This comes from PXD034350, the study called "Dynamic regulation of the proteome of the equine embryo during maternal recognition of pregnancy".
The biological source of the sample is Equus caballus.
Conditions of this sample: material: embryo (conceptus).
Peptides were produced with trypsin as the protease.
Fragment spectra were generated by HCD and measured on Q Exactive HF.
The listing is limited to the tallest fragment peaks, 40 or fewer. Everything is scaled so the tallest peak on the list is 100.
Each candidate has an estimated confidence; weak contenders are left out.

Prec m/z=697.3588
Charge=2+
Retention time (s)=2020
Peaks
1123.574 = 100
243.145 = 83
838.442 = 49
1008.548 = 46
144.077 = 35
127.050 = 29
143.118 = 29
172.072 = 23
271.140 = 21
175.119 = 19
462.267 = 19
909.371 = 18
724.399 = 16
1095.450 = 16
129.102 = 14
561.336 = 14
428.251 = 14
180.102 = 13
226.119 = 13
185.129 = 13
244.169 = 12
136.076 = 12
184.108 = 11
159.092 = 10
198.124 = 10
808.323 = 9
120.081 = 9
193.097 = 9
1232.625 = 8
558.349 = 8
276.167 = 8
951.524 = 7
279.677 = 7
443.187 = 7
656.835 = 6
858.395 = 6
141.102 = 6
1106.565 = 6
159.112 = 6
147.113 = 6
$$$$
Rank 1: (cam)-NVDGINYVSVTR [85%]
Modifications: carbamidomethylation on the N-terminus
Formula: C59H96N18O21
Calculated mass: 1392.6997 Da
Precursor error: +2.4 ppm
Backbone bonds with an ion: 10 of 11
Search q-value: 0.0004
Neutral mass: 1392.703 Da
Order not shown by the fragments: S9-V10
Peak labels: 136.08 is immonium Y, 144.08 is a1, 172.07 is b1, 175.12 is y1, 243.15 is a2, 271.14 is b2, 276.17 is y2, 443.19 is b4, 462.27 is y4, 561.34 is y5, 724.40 is y6, 838.44 is y7, 951.52 is y8, 1008.55 is y9, 1123.57 is y10